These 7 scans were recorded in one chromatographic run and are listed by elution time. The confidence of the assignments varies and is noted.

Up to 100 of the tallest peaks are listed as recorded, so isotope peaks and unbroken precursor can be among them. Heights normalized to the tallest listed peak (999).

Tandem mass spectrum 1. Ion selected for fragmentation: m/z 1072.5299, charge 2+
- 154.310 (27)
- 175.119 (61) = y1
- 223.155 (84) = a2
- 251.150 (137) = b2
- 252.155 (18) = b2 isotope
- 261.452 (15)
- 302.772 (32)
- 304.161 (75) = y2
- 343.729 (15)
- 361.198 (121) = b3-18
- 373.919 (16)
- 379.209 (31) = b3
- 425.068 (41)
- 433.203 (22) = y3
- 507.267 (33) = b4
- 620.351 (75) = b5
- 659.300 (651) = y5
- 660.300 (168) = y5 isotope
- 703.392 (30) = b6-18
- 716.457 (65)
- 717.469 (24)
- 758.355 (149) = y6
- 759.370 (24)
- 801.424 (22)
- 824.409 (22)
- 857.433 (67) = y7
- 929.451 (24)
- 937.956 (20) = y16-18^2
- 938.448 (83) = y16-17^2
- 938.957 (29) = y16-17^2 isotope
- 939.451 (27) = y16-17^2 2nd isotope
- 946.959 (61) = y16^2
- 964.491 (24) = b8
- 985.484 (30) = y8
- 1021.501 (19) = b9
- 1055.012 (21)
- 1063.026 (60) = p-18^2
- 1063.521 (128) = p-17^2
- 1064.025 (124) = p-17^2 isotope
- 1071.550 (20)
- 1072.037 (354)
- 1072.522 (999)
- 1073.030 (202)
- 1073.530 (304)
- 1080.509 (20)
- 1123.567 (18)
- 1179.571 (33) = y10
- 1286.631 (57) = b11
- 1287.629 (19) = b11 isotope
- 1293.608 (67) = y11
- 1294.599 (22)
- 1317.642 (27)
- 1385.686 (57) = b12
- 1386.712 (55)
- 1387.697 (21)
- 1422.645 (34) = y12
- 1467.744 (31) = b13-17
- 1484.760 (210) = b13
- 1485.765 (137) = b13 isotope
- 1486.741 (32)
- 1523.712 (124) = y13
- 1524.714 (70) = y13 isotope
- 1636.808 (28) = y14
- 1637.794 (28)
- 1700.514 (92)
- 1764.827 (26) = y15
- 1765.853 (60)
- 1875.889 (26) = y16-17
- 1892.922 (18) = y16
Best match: HLQQLTENGHQVVPEEER picked at isotope +1
Certainty: 0.99
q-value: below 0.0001
Protein: Protein Obscurin (Obsc, A8DYP0)

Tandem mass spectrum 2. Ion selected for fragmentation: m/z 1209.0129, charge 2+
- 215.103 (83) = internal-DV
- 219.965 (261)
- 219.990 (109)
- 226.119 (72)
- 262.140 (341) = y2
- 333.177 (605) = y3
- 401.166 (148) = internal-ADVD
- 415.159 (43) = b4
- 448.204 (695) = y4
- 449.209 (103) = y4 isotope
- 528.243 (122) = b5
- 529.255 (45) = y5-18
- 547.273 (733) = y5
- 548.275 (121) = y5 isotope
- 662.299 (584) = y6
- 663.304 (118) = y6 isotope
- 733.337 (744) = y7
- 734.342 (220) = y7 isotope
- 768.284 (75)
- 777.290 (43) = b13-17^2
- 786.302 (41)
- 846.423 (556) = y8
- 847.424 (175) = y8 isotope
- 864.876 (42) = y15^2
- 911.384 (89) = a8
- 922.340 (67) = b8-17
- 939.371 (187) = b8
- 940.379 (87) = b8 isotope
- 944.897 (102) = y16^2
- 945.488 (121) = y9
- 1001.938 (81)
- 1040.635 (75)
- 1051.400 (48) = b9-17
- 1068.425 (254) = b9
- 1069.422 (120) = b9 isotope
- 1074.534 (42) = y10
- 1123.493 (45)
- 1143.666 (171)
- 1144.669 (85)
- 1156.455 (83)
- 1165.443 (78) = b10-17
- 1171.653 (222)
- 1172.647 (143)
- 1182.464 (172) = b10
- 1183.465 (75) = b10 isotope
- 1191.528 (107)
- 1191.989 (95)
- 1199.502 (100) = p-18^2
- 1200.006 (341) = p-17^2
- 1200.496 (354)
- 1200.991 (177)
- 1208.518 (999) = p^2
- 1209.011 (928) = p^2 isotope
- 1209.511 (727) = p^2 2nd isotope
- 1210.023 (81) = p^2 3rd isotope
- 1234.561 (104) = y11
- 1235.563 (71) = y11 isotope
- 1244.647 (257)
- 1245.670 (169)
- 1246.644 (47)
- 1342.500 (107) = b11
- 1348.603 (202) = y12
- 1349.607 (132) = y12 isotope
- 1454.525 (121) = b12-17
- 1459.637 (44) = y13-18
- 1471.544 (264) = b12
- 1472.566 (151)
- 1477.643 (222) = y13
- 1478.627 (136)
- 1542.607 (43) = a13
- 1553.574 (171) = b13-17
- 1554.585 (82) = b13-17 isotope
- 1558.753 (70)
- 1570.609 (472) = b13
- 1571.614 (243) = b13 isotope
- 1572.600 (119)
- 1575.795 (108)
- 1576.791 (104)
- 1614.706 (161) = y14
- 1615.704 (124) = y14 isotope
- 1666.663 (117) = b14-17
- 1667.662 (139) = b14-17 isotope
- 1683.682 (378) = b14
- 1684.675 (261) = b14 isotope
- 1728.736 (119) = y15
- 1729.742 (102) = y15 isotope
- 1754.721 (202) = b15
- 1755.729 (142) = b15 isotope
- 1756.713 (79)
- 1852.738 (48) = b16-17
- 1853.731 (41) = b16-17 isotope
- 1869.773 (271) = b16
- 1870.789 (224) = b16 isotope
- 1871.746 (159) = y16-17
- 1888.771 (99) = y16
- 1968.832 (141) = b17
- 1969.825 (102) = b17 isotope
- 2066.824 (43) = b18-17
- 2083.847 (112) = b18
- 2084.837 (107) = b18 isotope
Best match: GNENLC(+57.02)NHENC(+57.02)EVIADVDADK picked at isotope +1
Certainty: 0.99
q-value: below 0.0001
Protein: Protein Obscurin (Obsc, A8DYP0)

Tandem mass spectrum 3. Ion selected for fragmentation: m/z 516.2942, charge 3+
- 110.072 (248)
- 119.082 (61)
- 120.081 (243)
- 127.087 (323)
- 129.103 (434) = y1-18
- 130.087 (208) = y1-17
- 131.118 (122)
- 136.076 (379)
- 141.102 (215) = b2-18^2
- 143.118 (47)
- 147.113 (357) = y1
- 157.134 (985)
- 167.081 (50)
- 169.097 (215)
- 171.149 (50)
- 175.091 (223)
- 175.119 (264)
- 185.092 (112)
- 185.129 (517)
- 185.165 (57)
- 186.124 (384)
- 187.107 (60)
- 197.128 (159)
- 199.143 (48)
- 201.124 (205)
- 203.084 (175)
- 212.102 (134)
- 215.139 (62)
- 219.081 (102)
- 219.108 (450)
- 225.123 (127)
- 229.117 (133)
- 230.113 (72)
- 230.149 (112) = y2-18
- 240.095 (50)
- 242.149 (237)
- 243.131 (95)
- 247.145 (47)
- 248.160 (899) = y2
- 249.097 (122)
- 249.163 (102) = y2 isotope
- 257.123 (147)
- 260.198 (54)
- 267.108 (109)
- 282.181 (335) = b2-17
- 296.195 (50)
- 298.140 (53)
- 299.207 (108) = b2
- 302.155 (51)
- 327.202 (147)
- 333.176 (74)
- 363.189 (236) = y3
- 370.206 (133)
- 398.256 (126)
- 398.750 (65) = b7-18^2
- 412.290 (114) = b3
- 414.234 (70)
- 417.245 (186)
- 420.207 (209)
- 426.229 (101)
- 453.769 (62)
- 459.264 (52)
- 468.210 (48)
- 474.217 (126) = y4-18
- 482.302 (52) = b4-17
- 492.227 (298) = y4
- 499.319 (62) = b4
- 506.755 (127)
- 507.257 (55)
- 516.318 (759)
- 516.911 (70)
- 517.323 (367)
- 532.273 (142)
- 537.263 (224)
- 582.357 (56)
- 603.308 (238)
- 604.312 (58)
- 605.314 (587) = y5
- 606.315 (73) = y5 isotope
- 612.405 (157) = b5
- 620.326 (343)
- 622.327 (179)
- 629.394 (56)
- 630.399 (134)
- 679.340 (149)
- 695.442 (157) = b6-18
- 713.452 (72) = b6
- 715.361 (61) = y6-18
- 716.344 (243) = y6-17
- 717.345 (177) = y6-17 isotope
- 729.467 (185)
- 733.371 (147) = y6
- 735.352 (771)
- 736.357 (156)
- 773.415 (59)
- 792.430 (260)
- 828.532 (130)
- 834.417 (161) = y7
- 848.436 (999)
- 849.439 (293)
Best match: IK(+57.02)ISLTTQLEDTK
Certainty: 0.60
Next best: (+57.02)-IKISLTTQLEDTK - 0.15
The site of the modification is ambiguous.

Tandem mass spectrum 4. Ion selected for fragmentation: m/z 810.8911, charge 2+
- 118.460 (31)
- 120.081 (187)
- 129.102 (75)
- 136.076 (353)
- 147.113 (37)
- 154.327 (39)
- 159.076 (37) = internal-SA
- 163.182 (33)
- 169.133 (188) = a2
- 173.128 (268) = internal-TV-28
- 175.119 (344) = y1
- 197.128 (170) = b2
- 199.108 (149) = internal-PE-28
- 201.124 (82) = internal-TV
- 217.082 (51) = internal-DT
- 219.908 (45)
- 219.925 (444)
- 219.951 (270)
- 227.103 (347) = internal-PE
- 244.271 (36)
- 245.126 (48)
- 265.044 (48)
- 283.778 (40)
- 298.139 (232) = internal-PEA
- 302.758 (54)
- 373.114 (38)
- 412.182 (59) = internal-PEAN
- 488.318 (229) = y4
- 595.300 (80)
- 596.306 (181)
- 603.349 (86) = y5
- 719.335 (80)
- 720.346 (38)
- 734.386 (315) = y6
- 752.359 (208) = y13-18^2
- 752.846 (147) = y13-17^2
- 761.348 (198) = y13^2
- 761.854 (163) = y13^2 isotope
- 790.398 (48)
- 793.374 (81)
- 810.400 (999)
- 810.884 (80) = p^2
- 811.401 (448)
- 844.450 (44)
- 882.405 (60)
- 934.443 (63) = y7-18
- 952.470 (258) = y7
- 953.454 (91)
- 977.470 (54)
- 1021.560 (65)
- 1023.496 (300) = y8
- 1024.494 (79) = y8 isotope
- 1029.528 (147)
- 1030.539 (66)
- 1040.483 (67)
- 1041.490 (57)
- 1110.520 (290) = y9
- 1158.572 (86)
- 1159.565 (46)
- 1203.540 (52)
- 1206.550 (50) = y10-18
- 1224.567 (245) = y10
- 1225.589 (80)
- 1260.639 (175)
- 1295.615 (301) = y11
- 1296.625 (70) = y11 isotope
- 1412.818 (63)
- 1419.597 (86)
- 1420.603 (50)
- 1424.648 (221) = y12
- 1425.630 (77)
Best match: VPEANSAW(+31.99)MDTVIR
Certainty: 0.90
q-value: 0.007

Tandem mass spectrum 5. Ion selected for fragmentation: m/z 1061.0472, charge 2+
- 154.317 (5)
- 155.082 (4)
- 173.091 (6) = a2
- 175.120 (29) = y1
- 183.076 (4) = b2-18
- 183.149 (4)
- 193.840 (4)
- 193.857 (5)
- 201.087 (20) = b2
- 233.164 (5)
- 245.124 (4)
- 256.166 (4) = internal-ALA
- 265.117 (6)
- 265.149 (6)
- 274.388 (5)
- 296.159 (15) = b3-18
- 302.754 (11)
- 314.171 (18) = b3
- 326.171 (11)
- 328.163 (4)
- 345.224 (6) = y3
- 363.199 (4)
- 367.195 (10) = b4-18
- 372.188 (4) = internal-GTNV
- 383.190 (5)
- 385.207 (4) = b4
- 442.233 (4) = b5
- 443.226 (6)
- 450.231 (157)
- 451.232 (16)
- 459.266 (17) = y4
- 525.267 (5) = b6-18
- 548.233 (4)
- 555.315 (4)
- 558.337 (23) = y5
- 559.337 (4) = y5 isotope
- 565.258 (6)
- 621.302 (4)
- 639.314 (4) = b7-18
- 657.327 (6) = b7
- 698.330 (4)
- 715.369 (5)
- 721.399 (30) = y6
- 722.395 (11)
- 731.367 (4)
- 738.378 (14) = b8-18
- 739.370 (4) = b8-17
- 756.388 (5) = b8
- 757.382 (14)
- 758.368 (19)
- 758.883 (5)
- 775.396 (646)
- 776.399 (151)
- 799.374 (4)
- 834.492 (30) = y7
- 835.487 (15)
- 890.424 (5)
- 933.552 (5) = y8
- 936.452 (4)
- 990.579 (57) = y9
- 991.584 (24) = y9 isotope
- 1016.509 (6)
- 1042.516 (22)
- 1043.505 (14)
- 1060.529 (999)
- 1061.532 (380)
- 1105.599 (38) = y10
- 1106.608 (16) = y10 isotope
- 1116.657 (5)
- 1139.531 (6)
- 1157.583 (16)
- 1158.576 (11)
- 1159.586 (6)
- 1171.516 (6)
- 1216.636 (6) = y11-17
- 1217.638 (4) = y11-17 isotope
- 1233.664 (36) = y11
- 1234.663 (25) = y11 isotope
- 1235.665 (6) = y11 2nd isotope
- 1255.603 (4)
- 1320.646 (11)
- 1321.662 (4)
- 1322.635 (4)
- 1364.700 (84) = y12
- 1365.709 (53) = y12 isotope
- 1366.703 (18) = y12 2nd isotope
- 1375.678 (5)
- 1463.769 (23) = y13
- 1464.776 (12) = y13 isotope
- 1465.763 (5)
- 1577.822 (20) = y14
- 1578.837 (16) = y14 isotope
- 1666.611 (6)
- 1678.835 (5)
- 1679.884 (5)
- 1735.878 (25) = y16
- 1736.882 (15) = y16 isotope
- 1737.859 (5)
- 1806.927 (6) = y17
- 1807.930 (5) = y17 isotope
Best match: EALAGTNVMQDGVLYVNGIR picked at isotope +1
Certainty: 0.99
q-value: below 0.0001
Protein: Limpet, isoform K (Lmpt, Q7KUQ6)

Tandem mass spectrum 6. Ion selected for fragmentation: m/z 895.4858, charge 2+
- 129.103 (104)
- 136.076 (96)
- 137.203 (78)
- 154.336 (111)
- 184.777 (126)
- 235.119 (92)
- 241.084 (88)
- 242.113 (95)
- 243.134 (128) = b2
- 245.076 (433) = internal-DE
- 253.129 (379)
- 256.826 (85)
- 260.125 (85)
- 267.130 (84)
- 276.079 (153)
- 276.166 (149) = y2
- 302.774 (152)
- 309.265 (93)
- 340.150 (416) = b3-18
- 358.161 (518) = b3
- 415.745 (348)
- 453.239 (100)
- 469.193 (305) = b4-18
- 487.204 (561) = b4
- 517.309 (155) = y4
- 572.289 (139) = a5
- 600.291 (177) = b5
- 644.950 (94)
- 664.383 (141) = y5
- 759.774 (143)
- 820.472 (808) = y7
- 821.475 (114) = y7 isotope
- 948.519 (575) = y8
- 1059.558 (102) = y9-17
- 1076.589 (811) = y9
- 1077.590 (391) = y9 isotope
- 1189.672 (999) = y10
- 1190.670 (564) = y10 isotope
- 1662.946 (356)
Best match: ELDEIIQQGVFQITR picked at isotope +1
Certainty: 0.99
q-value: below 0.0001
Protein: ATP-dependent RNA helicase SUV3 homolog, mitochondrial (Suv3, Q9VN03)

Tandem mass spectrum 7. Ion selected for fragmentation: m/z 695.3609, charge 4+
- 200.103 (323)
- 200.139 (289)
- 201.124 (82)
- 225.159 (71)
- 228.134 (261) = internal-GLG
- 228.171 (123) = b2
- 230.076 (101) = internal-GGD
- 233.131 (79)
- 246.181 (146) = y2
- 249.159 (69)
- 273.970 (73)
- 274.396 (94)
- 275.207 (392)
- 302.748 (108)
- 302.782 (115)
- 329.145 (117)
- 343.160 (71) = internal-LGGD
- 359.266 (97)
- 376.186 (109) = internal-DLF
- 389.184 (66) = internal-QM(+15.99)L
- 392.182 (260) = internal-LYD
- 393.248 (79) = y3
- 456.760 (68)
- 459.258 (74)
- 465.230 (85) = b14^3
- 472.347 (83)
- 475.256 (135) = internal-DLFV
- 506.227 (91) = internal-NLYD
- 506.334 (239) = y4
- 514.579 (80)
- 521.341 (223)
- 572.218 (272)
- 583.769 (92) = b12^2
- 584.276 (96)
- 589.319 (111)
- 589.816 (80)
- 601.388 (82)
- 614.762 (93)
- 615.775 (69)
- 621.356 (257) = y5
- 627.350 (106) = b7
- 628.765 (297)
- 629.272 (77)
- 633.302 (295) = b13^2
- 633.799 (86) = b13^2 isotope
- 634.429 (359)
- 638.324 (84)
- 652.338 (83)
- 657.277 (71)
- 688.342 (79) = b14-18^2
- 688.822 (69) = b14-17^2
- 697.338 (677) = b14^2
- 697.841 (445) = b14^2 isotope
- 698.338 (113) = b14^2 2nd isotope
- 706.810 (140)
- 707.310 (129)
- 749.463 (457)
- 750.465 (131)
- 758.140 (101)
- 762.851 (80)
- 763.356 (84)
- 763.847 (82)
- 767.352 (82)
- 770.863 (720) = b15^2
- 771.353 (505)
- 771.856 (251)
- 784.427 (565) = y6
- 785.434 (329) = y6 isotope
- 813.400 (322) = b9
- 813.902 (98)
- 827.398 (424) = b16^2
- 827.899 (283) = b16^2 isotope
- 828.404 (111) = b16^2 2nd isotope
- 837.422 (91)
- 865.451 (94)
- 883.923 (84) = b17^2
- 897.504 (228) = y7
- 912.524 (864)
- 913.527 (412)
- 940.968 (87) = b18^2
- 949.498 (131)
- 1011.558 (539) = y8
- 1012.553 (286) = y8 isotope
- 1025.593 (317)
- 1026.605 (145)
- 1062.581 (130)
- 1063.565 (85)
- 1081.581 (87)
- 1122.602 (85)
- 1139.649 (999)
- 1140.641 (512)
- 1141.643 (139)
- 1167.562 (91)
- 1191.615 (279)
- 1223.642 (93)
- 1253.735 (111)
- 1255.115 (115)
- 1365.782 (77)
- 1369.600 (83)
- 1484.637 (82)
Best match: KVGLGGDGEDTHVQM(+15.99)LLNLYDLFVK picked at isotope +1
Certainty: 0.99
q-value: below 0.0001

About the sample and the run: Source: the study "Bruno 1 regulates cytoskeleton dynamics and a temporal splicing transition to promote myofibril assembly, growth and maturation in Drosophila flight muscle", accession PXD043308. The biological source of the sample is Drosophila melanogaster. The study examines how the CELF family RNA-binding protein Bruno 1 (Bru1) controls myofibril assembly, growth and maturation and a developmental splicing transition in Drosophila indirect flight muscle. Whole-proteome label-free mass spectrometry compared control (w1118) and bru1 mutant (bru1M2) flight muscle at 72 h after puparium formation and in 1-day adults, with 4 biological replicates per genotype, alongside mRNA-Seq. Experimental condition: material: flight muscle. The digest was prepared with trypsin. The instrument in this experiment was Q Exactive HF; ions were fragmented by HCD.